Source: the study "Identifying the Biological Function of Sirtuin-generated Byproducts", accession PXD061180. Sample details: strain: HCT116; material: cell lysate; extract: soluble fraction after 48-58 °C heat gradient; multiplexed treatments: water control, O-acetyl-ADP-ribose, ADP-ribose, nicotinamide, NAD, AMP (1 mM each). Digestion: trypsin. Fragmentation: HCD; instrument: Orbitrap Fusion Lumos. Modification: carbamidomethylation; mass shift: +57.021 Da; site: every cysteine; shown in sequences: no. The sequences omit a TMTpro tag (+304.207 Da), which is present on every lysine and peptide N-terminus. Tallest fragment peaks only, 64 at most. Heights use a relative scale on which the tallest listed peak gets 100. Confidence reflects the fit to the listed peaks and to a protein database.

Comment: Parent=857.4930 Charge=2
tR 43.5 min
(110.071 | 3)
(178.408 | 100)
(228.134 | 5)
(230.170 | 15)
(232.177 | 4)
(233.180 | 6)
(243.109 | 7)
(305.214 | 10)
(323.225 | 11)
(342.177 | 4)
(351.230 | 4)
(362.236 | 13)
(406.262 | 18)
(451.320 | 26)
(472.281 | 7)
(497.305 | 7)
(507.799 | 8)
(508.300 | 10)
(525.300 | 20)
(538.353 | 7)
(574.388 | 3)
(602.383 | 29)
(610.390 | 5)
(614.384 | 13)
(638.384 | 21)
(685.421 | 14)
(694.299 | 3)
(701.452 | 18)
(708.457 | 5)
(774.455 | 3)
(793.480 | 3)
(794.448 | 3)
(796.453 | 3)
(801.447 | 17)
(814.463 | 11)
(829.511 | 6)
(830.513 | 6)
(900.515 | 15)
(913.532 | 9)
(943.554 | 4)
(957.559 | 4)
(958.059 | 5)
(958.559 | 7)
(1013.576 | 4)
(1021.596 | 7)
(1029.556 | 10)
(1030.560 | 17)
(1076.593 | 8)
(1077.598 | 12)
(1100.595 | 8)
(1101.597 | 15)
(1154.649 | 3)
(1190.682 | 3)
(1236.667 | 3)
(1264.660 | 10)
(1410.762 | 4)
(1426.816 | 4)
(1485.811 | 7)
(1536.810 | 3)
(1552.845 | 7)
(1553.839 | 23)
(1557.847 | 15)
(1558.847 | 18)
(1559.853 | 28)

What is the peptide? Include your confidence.
1. GYIYVEAYK (confidence 0.99)

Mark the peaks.
tag ion	305.214
b(1)+	362.236
y(1)+	451.320
a(2)+	497.305
b(2)+	525.300
a(3)+	610.390
y(2)+	614.384
b(3)+	638.384
y(3)+	685.421
y(4)-H2O+	796.453
b(4)+	801.447
y(4)+	814.463
b(5)+	900.515
y(5)+	913.532
b(6)+	1029.556
y(6)+	1076.593
b(7)+	1100.595

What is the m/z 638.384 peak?
The annotation at m/z 638.384 is b(3)+, which stands for the first 3 residues (GYI), charge 1+.